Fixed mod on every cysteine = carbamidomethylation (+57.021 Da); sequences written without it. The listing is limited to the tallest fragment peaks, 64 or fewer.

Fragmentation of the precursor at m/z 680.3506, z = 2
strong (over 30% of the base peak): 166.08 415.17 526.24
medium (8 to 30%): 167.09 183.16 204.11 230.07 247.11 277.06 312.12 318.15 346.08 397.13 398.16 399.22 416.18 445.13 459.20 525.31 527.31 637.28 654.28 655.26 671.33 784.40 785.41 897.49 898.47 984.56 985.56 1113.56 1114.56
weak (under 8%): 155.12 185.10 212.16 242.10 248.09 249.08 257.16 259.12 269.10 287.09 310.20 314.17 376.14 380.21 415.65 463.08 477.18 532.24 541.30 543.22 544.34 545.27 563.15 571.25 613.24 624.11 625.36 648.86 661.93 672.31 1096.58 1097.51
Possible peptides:
1. VM(ox)ESLIQQPNGK, near certain
Mods: oxidation on M2
Molecular formula: C57H98N16O20S
Precursor mass error: +0.2 ppm
Matched intensity: 50%
Bonds covered: 8 of 11
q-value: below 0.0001
Protein: Carboxysome assembly protein CcmM (Tery_3849, Q10XY3)
Neutral mass: 1358.687 Da
Peak labels:
- y(2), 204.11
- b(2)-NH3, 230.07
- b(2), 247.11
- y(3), 318.15
- b(3), 376.14
- y(4)-H2O, 397.13
- y(4)-NH3, 398.16
- y(4), 415.17
- b(4)-H2O, 445.13
- b(4), 463.08
- y(5)-H2O, 525.31
- y(5)-NH3, 526.24
- y(5)-NH3+i, 527.31
- y(5), 543.22
- y(6)-NH3, 654.28
- y(6)-NH3+i, 655.26
- y(7), 784.40
- y(7)+i, 785.41
- y(8), 897.49
- y(9), 984.56
- y(10)-NH3, 1096.58
- y(10), 1113.56

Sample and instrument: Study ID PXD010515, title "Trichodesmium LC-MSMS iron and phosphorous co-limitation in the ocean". Sampled organism(s): Trichodesmium erythraeum IMS101. Sample details: strain: IMS101. Proteolysis: trypsin. Instrument | Orbitrap Fusion. Fragment masses are of low resolution, good to about 0.5 m/z.